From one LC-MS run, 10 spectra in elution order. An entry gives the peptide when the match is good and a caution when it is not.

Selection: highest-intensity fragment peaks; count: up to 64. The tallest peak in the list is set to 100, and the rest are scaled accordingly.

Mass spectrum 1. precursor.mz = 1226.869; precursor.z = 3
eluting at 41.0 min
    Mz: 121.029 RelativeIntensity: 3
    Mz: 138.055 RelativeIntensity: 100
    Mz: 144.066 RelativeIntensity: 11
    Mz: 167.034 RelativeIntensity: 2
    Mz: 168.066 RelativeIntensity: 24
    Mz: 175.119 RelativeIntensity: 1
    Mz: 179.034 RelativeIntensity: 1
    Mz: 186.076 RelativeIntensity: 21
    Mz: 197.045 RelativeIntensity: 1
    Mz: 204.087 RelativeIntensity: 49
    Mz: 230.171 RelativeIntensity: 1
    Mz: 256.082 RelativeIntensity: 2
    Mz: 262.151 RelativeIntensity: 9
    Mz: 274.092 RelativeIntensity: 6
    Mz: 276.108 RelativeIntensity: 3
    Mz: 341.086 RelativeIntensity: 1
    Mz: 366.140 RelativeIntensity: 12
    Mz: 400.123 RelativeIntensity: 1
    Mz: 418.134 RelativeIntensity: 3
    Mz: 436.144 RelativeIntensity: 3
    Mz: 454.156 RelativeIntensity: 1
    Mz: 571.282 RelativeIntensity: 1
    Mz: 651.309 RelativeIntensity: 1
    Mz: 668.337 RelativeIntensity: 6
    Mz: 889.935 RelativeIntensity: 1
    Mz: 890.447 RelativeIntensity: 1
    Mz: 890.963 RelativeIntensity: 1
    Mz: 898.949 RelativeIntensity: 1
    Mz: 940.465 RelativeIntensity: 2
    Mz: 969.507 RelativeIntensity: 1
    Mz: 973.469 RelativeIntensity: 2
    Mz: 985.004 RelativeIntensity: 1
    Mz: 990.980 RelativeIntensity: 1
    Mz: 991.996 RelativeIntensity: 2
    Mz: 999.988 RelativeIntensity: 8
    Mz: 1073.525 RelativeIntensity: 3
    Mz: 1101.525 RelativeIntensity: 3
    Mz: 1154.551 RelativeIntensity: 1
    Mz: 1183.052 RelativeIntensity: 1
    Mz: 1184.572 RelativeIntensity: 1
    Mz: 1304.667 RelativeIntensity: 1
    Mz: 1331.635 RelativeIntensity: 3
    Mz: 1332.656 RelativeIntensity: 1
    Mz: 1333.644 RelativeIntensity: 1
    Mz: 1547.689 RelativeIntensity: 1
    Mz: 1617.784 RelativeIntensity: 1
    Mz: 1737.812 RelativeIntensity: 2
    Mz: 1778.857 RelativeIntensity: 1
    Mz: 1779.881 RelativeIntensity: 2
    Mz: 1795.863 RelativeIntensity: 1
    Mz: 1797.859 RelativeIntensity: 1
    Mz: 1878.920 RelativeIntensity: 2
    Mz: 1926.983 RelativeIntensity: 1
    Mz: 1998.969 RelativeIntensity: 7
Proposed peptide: unassigned

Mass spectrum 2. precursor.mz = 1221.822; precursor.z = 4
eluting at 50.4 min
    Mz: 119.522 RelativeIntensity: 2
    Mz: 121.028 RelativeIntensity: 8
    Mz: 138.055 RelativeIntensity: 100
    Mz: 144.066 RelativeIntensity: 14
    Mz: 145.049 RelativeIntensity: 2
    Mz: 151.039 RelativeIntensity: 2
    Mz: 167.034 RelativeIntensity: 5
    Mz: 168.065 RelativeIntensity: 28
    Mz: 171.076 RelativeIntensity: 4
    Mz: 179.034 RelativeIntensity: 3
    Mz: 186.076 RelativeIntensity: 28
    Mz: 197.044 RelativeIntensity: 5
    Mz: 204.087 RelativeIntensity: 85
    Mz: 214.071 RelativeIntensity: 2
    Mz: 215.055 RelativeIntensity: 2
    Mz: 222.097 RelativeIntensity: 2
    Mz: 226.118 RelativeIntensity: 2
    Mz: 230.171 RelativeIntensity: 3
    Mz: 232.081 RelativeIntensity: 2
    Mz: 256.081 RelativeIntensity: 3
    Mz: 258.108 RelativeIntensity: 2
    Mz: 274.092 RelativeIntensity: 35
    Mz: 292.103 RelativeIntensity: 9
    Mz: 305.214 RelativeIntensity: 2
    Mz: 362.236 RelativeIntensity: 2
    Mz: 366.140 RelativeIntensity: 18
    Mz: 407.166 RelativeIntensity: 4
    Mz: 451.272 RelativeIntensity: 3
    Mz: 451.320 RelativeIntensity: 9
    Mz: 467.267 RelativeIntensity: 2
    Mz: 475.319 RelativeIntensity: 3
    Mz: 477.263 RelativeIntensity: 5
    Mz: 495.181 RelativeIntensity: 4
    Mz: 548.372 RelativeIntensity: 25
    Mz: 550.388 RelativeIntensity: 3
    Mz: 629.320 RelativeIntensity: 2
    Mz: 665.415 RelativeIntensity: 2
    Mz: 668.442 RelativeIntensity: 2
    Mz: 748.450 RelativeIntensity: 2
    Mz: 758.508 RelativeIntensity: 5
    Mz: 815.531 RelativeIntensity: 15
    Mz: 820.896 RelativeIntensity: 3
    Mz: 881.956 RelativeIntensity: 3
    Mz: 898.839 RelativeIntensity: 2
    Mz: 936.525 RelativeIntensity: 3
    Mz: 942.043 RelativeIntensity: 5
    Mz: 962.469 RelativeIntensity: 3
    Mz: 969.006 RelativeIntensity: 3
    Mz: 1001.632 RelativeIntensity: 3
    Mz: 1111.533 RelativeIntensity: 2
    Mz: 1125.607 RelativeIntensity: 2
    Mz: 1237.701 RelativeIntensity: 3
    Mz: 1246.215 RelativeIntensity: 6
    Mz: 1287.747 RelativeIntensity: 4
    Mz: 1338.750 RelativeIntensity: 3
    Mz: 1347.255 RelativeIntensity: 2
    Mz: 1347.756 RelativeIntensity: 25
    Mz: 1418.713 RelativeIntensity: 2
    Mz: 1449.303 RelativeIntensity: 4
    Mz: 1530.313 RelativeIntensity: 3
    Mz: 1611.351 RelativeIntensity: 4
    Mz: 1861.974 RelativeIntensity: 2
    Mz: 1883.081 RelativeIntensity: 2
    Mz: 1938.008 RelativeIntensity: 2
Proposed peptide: (+304.21)-LHINHNN(+2391.86)LTESVGPLPK(+304.21) selected as M+1 - probable, 90%
Backbone bonds with an ion: 6 of 16
Protein: Lumican (LUM, P51884)
Position in protein: 121-137
Fragment ions: 451.32 y1 | 548.37 y2 | 758.51 y4 | 815.53 y5 | 1001.63 y7 | 668.44 b3 | 451.27 b5-H2O++ | 138.06 HexNAc fragment | 144.07 HexNAc fragment | 168.07 HexNAc-2H2O | 186.08 HexNAc-H2O | 204.09 HexNAc | 274.09 NeuAc-H2O | 292.10 NeuAc | 366.14 HexHexNAc | 898.84 Y1+++ | 1246.22 Y0++ | 1347.76 Y1++ | 1449.30 Y2++ | 1530.31 Y3++ | 1611.35 Y4++ | 305.21 intact tag

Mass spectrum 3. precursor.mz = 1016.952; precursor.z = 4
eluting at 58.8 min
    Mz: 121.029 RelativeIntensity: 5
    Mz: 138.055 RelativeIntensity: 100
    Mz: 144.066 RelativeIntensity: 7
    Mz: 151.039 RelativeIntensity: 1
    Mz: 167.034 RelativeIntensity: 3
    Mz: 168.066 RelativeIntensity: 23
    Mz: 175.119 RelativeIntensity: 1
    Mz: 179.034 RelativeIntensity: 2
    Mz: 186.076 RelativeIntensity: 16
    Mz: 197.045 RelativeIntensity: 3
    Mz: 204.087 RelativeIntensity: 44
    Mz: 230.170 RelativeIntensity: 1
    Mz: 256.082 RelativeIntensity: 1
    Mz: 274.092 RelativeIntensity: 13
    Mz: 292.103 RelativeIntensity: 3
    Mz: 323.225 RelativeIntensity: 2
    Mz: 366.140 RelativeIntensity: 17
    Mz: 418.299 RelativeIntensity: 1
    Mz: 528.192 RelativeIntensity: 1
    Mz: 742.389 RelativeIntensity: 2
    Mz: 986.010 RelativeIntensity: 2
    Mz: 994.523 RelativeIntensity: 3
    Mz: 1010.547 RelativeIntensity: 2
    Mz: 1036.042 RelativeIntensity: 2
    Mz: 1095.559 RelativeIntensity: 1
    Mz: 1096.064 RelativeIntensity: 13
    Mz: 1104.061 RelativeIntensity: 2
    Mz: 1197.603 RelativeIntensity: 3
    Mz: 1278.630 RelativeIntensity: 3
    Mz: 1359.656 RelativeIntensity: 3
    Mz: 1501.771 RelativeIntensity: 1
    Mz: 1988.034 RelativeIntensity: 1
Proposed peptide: (+304.21)-LAN(+2075.73)LTQGEDQYYLR selected as M+1 - probable, 90%
Backbone bonds with an ion: 3 of 13
Protein: Clusterin (CLU, P10909)
Position in protein: 372-385
Fragment ions: 175.12 y1 | 742.39 y5 | 418.30 b1 | 138.06 HexNAc fragment | 144.07 HexNAc fragment | 168.07 HexNAc-2H2O | 186.08 HexNAc-H2O | 204.09 HexNAc | 274.09 NeuAc-H2O | 292.10 NeuAc | 366.14 HexHexNAc | 528.19 Hex2HexNAc | 994.52 Y0++ | 1096.06 Y1++ | 1197.60 Y2++ | 1278.63 Y3++ | 1359.66 Y4++ | 1988.03 Y0

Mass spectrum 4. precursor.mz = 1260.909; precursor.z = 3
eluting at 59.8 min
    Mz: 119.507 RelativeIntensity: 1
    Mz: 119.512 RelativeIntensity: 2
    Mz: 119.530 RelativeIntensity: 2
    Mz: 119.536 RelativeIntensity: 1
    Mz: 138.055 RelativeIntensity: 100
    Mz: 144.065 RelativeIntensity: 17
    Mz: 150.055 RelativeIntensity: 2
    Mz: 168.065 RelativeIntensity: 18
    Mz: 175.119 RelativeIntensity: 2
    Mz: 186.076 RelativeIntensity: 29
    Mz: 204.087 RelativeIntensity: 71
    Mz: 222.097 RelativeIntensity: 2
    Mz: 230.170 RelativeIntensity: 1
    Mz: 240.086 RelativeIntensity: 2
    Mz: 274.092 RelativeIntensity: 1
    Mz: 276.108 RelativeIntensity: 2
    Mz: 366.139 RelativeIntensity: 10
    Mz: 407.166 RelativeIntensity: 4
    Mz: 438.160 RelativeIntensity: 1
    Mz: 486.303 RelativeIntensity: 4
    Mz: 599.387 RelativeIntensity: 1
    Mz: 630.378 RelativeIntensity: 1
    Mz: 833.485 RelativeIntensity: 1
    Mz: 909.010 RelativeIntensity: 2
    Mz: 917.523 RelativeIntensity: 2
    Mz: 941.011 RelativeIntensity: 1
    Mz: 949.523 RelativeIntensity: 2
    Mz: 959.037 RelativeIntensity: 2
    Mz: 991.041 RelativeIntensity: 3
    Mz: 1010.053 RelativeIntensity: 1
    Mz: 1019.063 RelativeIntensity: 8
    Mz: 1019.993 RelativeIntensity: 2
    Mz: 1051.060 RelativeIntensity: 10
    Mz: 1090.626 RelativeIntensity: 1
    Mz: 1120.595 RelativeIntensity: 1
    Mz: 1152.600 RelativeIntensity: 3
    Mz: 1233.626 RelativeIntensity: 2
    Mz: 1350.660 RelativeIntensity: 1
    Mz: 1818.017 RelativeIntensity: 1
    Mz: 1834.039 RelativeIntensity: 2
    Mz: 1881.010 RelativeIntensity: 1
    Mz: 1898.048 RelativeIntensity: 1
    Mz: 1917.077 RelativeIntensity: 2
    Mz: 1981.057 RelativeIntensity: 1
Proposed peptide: (+304.21)-M(+15.99)IENGSLSFLPTLR carrying about 1882 Da of N-glycan of unsettled composition, taking the precursor as the M+1 isotope peak - probable, 90%
Fragment ions: 175.12 y1 | 486.30 y4 | 599.39 y5 | 833.49 y7 | 1090.63 y10 | 630.38 b3-CH4SO | 138.06 HexNAc fragment | 144.07 HexNAc fragment | 168.07 HexNAc-2H2O | 186.08 HexNAc-H2O | 204.09 HexNAc | 274.09 NeuAc-H2O | 366.14 HexHexNAc | 949.52 Y0++ | 1051.06 Y1++ | 1233.63 Y3++ | 1898.05 Y0

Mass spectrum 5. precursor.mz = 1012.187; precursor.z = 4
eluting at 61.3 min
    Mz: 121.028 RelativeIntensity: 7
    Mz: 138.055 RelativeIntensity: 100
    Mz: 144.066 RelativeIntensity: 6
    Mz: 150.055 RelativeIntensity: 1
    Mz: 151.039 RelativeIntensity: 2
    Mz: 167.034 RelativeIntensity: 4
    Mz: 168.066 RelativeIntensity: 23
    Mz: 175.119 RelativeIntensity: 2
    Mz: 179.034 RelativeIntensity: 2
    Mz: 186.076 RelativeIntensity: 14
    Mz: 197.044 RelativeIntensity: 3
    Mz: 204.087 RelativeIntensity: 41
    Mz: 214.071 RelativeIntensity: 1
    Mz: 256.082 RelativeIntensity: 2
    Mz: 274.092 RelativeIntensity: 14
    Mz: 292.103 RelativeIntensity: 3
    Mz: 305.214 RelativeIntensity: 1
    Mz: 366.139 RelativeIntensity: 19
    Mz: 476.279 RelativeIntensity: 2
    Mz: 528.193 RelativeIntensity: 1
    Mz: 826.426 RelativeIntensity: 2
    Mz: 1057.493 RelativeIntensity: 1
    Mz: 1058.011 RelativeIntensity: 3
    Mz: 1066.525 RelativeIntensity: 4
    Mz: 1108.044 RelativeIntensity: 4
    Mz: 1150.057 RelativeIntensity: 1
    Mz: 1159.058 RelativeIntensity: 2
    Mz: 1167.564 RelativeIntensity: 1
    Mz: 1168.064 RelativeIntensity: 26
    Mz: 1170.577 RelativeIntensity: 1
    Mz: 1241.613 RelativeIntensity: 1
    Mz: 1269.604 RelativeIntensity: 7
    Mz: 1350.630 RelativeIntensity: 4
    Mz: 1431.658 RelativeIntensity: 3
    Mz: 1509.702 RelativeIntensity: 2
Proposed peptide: (+304.21)-GTFTDC(+57.02)ALAN(+1913.68)MTEQIR - probable, 90%
Backbone bonds with an ion: 5 of 15
Protein: Collagen alpha-2(VI) chain (COL6A2, P12110)
Position in protein: 131-146
Fragment ions: 175.12 y1 | 826.43 b5 | 1057.49 b7 | 1170.58 b8 | 1241.61 b9 | 138.06 HexNAc fragment | 144.07 HexNAc fragment | 168.07 HexNAc-2H2O | 186.08 HexNAc-H2O | 204.09 HexNAc | 274.09 NeuAc-H2O | 292.10 NeuAc | 366.14 HexHexNAc | 528.19 Hex2HexNAc | 1066.53 Y0++ | 1168.06 Y1++ | 1269.60 Y2++ | 1350.63 Y3++ | 1431.66 Y4++ | 305.21 intact tag

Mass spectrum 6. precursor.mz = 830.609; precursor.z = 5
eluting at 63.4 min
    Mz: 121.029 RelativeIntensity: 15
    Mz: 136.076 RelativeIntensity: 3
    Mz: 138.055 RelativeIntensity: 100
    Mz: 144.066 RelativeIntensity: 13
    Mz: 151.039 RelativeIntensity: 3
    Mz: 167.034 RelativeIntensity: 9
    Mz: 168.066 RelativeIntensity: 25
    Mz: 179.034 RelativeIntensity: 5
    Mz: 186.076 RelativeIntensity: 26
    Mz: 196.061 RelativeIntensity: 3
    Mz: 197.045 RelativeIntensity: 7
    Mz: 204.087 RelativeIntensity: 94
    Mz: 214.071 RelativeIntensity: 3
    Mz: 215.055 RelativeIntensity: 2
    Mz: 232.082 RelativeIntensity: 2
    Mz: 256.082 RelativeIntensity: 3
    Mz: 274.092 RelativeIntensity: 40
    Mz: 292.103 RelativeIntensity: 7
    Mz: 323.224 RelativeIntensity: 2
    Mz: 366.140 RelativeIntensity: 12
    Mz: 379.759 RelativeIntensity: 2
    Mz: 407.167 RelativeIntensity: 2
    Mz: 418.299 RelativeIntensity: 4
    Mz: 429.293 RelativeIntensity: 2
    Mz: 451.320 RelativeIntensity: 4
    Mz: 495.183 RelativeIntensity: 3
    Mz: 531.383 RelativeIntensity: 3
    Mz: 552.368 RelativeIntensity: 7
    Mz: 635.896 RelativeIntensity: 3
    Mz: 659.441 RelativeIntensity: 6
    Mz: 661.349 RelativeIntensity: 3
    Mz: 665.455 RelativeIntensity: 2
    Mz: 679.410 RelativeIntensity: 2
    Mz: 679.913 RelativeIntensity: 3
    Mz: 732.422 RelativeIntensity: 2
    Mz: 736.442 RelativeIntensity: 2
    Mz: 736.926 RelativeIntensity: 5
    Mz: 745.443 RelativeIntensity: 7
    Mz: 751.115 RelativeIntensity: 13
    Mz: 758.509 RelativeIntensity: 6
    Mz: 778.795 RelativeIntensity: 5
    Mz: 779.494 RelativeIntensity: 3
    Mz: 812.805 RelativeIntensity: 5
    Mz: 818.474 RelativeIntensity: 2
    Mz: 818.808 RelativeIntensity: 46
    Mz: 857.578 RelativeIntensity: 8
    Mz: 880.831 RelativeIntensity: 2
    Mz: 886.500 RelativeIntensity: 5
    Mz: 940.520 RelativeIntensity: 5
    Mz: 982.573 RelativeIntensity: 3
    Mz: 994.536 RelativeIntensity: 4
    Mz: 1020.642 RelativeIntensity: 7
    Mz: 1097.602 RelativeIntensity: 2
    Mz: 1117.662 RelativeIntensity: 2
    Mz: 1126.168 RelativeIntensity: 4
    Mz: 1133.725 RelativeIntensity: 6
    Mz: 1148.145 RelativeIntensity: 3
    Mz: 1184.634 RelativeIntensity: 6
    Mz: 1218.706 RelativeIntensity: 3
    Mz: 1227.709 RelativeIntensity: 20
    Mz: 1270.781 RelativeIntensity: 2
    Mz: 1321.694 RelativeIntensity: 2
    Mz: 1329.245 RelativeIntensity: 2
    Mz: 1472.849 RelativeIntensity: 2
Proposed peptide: none found

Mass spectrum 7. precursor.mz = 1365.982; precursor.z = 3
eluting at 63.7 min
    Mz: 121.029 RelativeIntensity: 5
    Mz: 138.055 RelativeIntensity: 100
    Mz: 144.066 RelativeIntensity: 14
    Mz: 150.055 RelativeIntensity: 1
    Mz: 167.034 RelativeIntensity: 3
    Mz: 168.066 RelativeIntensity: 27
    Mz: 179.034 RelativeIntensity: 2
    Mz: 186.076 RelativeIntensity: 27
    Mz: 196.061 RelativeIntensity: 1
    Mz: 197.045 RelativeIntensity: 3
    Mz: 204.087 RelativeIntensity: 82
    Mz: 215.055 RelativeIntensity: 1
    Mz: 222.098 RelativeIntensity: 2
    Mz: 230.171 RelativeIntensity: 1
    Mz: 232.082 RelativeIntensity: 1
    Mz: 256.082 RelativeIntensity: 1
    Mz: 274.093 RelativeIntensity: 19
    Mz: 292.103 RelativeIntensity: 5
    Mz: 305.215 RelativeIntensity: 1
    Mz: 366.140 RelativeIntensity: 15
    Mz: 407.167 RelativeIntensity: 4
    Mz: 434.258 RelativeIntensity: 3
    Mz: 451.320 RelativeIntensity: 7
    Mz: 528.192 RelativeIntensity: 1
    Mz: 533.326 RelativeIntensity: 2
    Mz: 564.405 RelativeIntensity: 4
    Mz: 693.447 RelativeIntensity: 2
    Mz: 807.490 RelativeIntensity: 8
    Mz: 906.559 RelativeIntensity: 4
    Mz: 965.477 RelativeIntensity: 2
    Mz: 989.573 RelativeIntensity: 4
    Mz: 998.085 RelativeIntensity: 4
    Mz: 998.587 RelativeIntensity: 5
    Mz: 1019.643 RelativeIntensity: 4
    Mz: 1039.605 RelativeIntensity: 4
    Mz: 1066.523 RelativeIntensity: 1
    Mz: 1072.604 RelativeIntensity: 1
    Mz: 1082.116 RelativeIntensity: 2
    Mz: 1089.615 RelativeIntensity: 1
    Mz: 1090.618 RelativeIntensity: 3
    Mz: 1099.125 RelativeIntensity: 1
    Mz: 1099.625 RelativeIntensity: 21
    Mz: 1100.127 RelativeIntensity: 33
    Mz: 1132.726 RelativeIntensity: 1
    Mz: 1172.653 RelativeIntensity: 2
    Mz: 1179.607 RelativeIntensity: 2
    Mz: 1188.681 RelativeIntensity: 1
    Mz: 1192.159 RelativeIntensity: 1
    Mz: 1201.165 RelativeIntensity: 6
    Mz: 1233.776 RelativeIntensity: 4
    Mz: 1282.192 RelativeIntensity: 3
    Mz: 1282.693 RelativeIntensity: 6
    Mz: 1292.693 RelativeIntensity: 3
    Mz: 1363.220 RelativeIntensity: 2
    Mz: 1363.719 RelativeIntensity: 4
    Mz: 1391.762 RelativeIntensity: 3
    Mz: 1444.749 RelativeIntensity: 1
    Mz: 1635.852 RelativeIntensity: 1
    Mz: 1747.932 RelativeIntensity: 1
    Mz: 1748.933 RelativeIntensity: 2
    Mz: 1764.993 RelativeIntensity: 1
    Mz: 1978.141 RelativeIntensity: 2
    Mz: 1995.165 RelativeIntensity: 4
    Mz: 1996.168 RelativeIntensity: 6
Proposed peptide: (+304.21)-EVN(+2100.76)DTLLVNELK(+304.21) - probable, 90%
Backbone bonds with an ion: 10 of 11
Protein: Periostin (POSTN, Q15063)
Position in protein: 597-608
Fragment ions: 451.32 y1 | 564.41 y2 | 693.45 y3 | 807.49 y4 | 906.56 y5 | 1019.64 y6 | 1132.73 y7 | 1233.78 y8 | 434.26 b1 | 533.33 b2 | 1089.62 b7 | 1188.68 b8 | 138.06 HexNAc fragment | 144.07 HexNAc fragment | 168.07 HexNAc-2H2O | 186.08 HexNAc-H2O | 204.09 HexNAc | 274.09 NeuAc-H2O | 292.10 NeuAc | 366.14 HexHexNAc | 528.19 Hex2HexNAc | 998.09 Y0++ | 1099.63 Y1++ | 1172.65 Y1+Fuc++ | 1201.17 Y2++ | 1282.19 Y3++ | 1363.22 Y4++ | 1995.17 Y0 | 305.22 intact tag | 998.59 Y0++ 13C | 1100.13 Y1++ 13C | 1282.69 Y3++ 13C | 1363.72 Y4++ 13C | 1996.17 Y0 13C

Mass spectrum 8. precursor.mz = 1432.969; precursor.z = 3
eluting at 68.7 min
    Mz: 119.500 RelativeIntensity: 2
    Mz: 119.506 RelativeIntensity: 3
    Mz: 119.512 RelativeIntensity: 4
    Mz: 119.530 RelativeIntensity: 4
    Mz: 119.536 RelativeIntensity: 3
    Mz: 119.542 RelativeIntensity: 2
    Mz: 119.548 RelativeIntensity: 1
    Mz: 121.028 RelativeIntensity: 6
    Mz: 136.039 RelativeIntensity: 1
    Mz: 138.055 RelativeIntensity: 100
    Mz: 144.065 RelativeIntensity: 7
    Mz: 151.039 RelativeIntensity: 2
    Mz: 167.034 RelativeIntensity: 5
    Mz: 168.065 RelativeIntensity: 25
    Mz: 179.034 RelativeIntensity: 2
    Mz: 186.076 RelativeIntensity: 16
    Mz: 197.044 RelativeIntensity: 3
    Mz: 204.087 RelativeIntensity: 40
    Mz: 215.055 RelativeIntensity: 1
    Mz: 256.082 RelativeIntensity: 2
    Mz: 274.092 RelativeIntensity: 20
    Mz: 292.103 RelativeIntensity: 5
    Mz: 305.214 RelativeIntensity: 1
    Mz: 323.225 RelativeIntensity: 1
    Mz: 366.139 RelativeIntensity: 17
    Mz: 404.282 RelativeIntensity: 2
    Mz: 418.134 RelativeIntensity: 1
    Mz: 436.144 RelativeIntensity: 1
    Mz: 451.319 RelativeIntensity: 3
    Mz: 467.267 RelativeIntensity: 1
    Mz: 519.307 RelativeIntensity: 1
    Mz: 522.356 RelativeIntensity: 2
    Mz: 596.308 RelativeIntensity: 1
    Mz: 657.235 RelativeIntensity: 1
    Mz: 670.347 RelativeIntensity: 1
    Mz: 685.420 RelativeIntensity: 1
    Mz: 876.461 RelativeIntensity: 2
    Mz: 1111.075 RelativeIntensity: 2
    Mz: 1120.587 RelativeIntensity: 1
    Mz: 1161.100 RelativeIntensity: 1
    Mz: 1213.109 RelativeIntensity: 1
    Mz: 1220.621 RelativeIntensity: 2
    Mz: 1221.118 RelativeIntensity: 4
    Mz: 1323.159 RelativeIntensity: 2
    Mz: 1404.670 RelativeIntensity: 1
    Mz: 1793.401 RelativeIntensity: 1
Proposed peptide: no confident match

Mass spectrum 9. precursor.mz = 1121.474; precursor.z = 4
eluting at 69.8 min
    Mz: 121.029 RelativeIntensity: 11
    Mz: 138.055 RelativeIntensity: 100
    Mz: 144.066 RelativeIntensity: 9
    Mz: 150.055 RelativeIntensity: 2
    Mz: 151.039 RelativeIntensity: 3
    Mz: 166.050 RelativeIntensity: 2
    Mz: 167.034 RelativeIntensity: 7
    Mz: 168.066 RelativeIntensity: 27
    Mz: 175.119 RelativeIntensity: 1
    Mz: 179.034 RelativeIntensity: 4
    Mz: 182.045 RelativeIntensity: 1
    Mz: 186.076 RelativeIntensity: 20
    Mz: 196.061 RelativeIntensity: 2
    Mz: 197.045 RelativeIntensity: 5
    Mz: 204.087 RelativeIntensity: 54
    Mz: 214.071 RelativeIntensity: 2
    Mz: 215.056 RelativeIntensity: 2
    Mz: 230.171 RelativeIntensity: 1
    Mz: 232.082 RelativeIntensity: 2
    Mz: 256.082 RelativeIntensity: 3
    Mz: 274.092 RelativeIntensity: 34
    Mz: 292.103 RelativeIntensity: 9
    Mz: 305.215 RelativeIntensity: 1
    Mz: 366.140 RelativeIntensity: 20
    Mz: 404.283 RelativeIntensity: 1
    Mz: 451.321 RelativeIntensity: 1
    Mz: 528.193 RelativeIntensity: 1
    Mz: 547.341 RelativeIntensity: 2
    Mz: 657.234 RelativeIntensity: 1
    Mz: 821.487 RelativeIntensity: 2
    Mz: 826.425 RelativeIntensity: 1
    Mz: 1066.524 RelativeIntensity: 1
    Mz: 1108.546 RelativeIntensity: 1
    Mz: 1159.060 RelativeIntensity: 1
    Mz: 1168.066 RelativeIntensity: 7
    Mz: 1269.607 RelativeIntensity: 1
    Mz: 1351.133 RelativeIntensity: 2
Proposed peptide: no confident match

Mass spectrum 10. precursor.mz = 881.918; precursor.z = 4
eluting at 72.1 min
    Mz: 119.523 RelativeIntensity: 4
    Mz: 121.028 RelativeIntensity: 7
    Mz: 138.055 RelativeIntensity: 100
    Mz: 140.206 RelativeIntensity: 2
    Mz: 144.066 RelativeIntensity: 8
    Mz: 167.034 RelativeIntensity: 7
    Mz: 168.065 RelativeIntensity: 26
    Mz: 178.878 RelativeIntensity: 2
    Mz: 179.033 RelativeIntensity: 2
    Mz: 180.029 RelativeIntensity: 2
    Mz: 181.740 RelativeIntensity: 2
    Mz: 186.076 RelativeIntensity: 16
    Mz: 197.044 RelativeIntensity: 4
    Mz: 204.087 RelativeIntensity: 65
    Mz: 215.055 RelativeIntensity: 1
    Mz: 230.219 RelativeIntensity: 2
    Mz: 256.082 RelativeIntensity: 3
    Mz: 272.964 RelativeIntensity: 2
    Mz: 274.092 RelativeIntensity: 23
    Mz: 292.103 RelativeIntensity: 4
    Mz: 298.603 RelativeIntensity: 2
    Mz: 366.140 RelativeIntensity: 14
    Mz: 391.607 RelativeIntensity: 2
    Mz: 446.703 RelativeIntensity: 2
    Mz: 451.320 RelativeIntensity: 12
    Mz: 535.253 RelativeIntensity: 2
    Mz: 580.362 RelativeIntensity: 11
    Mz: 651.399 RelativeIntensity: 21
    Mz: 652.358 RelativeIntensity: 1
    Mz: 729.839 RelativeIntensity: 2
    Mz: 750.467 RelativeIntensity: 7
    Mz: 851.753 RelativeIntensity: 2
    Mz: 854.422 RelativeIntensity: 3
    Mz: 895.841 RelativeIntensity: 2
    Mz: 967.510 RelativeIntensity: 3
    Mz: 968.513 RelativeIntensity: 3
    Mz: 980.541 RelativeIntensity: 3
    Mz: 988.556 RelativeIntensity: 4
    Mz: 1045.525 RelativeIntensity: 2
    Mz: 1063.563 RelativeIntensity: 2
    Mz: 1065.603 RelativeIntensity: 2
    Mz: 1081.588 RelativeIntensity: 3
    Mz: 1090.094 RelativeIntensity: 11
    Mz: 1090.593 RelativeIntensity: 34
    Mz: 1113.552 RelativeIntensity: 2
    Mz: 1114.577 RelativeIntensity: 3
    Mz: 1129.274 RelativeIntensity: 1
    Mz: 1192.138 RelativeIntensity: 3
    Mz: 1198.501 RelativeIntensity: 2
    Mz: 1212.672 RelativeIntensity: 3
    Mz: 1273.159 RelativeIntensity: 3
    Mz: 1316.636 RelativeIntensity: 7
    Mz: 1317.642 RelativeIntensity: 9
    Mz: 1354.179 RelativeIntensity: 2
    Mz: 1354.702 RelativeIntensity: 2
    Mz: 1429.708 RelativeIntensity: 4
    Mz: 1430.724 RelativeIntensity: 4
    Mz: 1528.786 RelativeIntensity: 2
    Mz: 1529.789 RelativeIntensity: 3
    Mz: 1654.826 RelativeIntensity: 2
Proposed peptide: (+304.21)-N(+1548.54)MTLFSDLVAEK(+304.21) - probable, 90%
Backbone bonds with an ion: 7 of 11
Protein: Collagen alpha-2(VI) chain (COL6A2, P12110)
Position in protein: 785-796
Fragment ions: 451.32 y1 | 580.36 y2 | 651.40 y3 | 750.47 y4 | 1065.60 y7 | 1212.67 y8 | 1113.55 b7 | 138.06 HexNAc fragment | 144.07 HexNAc fragment | 168.07 HexNAc-2H2O | 186.08 HexNAc-H2O | 204.09 HexNAc | 274.09 NeuAc-H2O | 292.10 NeuAc | 366.14 HexHexNAc | 988.56 Y0++ | 1090.09 Y1++

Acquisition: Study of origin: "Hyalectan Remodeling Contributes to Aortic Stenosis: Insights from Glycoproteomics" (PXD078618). The sample was sourced from Homo sapiens. Guanidine HCl extracts of valve leaflets; reduction, alkylation, trypsin/LysC digestion, C18 cleanup, TMTpro 16plex labelling, HILIC-Z glycopeptide enrichment into 16 fractions; nanoLC C18 on Orbitrap Ascend with HCD-alt-EThcD. The sample: material: aortic valve leaflet; extract: guanidine HCl extract, glycopeptide enriched (HILIC-Z); multiplexed groups: control valve, noncalcified and calcified regions of diseased valve, pooled reference. Digestion enzyme: trypsin. These are HCD spectra acquired on Orbitrap Ascend.